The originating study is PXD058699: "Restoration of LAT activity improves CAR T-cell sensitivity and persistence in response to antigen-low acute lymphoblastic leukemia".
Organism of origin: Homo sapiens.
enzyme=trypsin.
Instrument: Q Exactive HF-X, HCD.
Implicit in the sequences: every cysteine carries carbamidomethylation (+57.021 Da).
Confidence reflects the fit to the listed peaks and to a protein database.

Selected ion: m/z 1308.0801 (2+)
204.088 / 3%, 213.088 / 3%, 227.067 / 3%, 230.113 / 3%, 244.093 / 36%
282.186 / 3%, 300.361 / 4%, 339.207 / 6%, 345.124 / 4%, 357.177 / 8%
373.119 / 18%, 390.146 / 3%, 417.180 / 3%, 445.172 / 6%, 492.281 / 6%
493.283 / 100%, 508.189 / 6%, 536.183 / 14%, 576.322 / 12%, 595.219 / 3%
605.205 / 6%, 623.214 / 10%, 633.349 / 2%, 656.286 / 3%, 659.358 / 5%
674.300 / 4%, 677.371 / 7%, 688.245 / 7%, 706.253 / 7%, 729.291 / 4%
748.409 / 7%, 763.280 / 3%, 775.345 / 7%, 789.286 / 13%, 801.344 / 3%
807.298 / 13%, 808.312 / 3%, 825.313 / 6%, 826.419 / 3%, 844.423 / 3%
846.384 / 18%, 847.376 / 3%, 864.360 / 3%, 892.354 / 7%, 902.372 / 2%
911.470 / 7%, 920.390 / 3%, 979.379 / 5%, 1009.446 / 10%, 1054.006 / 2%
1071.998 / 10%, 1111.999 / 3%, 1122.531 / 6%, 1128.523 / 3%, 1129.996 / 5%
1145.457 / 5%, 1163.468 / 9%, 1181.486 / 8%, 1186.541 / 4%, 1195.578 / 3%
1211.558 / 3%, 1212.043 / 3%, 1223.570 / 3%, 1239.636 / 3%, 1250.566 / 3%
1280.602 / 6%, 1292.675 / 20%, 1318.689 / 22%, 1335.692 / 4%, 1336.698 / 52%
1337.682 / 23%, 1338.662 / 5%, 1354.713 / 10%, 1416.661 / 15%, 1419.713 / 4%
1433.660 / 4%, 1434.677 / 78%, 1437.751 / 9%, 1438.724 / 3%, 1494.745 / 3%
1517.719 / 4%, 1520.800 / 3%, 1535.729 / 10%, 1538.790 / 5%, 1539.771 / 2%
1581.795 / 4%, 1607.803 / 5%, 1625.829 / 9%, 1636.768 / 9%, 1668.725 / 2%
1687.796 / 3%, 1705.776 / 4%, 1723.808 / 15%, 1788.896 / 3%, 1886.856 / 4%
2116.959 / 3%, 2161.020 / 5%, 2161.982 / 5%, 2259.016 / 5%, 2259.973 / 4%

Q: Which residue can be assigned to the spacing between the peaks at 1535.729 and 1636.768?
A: The step is 101.039; threonine (T) has residue mass 101.048 and matches it.

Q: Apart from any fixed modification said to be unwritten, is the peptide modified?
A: Yes, the peptide is modified: phosphorylation on T19 and a heavy SILAC label on R24.

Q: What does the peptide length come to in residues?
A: The peptide has 24 residues.

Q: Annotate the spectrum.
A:
- 213.09: internal PD
- 227.07: b(2)-NH3
- 244.09: b(2)
- 282.19: y(2)
- 339.21: y(3)
- 357.18: b(3)
- 373.12: internal PDC
- 493.28: y(5)
- 536.18: internal PDCY
- 576.32: y(6)-H3PO4
- 623.21: internal PDCYS
- 656.29: y(6)-H2O
- 674.30: y(6)
- 677.37: y(7)-H3PO4
- 729.29: b(6)
- 748.41: y(8)-H3PO4
- 775.35: y(7)
- 846.38: y(8)
- 864.36: a(7)
- 892.35: b(7)
- 911.47: y(9)-H3PO4
- 979.38: b(8)
- 1009.45: y(9)
- 1122.53: y(10)
- 1130.00: y(21)²⁺
- 1163.47: b(10)-H2O
- 1181.49: b(10)
- 1186.54: y(22)²⁺
- 1223.57: y(11)
- 1239.64: y(13)-H3PO4
- 1250.57: y(23)²⁺
- 1280.60: y(12)
- 1336.70: y(14)-H3PO4
- 1416.66: y(14)-H2O
- 1434.68: y(14)
- 1437.75: y(15)-H3PO4
- 1517.72: y(15)-H2O
- 1535.73: y(15)
- 1538.79: y(16)-H3PO4
- 1625.83: y(17)-H3PO4
- 1636.77: y(16)
- 1705.78: y(17)-H2O
- 1723.81: y(17)
- 1788.90: y(18)-H3PO4
- 1886.86: y(18)
- 2161.02: y(21)-H3PO4
- 2259.02: y(21)

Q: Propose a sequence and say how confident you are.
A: {"DQLPDCYSTTPGGTLYATT(ph)PGGTR(+6)": "99%"}

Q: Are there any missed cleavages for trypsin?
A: No missed cleavages.

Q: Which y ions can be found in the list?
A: y2, y3, y5, y6, y7, y8, y9, y10, y11, y12, y14, y15, y16, y17, y18, y21, y22 and y23.

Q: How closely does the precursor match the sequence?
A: With a calculated m/z of 1308.0750, the error comes to +3.9 ppm.